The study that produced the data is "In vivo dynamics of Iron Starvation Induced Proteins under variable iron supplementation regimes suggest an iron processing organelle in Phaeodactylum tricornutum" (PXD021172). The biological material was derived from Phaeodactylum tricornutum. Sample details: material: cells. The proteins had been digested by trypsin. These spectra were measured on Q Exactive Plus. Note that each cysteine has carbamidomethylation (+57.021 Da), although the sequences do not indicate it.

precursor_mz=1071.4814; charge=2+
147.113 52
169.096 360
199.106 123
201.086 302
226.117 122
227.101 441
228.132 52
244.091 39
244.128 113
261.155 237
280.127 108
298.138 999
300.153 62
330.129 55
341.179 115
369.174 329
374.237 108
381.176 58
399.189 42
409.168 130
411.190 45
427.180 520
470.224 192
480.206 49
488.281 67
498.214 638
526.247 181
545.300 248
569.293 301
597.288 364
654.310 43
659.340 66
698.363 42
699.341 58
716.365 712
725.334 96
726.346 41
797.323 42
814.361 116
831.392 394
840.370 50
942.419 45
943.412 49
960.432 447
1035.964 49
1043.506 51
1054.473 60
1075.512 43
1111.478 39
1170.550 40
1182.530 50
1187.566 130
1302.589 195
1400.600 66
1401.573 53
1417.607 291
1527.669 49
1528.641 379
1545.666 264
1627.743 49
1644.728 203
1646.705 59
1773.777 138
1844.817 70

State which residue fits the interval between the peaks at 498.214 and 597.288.
With a residue mass of 99.068, valine (V) matches the gap of 99.074.

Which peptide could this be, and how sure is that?
APEAEVQDDNIEDGNGNLNK - very high

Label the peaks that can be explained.
y1 (147.113), y2 (261.155), y3 (374.237), y4 (488.281), y5 (545.300), y6 (659.340), y7 (716.365), y8 (831.392), y9 (960.432), y11 (1187.566), y12 (1302.589), y13 (1417.607), y14 (1545.666), y15 (1644.728), y16 (1773.777), y17 (1844.817), y19++ (1035.964), b2 (169.096), b3 (298.138), b4 (369.174), b5 (498.214), b6 (597.288), b7 (725.334), b8 (840.370), b11 (1182.530), y2-NH3 (244.128), y7-NH3 (699.341), y8-NH3 (814.361), y9-H2O (942.419), y9-NH3 (943.412), y11-NH3 (1170.550), y13-NH3 (1400.600), y14-H2O (1527.669), y14-NH3 (1528.641), b3-H2O (280.127), b5-H2O (480.206), a4 (341.179), a5 (470.224), a6 (569.293), internal PE-CO (199.106), internal EA (201.086), internal PE (227.101), internal VQ (228.132), internal QD (244.091), internal AEV (300.153), internal EAE (330.129), internal PEAE (427.180), internal PEAEV (526.247), internal PEAEVQ (654.310)

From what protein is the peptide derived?
Uncharacterized protein (PHATRDRAFT_48315, B7G6Q2), residues 12 to 31.

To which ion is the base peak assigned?
The ion at m/z 298.138 is b3, corresponding to the first 3 residues (APE), charge 1+.

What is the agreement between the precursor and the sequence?
Using the theoretical m/z of 1071.4827, one obtains an error of -1.2 ppm.

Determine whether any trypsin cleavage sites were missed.
None.